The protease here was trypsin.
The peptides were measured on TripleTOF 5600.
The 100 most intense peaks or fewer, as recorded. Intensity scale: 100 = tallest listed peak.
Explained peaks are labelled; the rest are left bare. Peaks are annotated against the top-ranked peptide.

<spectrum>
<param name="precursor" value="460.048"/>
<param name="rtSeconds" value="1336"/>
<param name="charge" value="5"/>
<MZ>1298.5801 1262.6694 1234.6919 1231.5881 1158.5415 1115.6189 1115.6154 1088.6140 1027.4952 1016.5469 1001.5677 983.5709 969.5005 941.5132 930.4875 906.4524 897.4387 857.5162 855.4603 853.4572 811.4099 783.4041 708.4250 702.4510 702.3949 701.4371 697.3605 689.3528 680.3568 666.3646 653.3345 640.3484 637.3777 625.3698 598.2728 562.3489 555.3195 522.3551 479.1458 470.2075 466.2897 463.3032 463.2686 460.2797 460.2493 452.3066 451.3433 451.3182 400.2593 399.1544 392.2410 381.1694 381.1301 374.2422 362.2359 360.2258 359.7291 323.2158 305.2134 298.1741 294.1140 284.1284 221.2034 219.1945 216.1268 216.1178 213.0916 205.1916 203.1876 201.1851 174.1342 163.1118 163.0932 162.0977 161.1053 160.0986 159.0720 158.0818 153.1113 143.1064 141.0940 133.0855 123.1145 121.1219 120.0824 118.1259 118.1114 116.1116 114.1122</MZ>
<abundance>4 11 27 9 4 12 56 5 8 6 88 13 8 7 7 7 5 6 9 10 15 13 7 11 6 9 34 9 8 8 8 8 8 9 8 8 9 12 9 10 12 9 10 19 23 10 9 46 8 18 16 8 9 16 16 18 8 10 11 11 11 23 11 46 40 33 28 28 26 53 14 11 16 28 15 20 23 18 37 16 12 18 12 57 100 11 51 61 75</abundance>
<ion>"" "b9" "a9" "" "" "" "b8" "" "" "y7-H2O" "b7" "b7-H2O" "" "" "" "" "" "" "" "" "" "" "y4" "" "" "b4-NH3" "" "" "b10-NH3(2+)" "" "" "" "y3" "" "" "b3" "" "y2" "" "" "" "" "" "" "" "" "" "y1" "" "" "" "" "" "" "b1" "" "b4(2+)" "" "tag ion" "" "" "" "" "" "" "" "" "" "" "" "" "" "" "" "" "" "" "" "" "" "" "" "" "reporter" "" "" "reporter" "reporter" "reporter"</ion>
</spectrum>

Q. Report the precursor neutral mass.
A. Subtract 1.00728 from the m/z and multiply the result by 5: 2295.204 Da.

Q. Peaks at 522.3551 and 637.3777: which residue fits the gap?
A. Spacing 115.0226 -> aspartate (D), residue mass 115.0269.

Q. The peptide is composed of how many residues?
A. Residues: 16.

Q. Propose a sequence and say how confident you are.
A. (itraq8)-GTVRPADNFNPDADAK(itraq8) [99%]